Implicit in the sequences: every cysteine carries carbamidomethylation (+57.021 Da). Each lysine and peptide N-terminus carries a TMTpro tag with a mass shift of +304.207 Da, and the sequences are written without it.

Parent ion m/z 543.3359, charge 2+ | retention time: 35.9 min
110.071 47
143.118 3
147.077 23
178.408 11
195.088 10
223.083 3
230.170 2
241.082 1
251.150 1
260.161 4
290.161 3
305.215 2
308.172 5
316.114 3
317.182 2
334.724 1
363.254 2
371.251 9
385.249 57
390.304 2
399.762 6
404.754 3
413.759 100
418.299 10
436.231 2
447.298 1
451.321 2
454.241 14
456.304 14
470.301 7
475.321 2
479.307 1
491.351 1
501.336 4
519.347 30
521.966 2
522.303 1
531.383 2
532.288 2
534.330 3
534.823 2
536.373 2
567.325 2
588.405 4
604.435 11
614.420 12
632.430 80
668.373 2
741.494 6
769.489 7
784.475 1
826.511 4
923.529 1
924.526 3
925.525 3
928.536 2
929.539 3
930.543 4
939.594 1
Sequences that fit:
1. LTLHGLQ	99%
Modified residues: only the fixed ones
Calculated mass: 1084.6565 Da
Intensity explained: 83%
Bonds covered: 6 of 6
Cleavage: one end was not made by the enzyme
Residues whose order the peaks leave open: none
Fragment annotation: b(5)(2+) at 413.759 | b(3) at 632.430 | b(4)(2+) at 385.249 | H immonium at 110.071 | b(2) at 519.347 | y(1) at 147.077 | y(4) at 454.241 | b(3)-H2O at 614.420 | a(3) at 604.435 | b(1) at 418.299 | HG internal at 195.088 | b(6)(2+) at 470.301 | b(4) at 769.489 | a(4) at 741.494 | LHG internal at 308.172 | y(2) at 260.161 | b(5) at 826.511 | b(2)-H2O at 501.336 | p-H2O(2+) at 534.330 | b(5)-H2O(2+) at 404.754 | p-NH3(2+) at 534.823 | whole tag at 305.215 | y(3) at 317.182 | y(5) at 567.325 | a(1) at 390.304 | y(4)-H2O at 436.231 | y(6) at 668.373 | LH internal at 251.150 | a(2) at 491.351 | b(6) at 939.594

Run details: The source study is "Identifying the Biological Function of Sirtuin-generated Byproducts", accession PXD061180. Sample: Homo sapiens. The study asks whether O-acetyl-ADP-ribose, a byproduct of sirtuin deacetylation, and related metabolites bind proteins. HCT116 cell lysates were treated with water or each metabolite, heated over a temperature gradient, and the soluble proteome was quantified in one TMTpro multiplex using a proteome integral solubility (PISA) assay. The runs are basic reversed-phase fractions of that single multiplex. Experimental condition: strain: HCT116; material: cell lysate; extract: soluble fraction after 48-58 °C heat gradient; multiplexed treatments: water control, O-acetyl-ADP-ribose, ADP-ribose, nicotinamide, NAD, AMP (1 mM each). The digesting enzyme was trypsin. Run on Orbitrap Fusion Lumos, fragmented with HCD.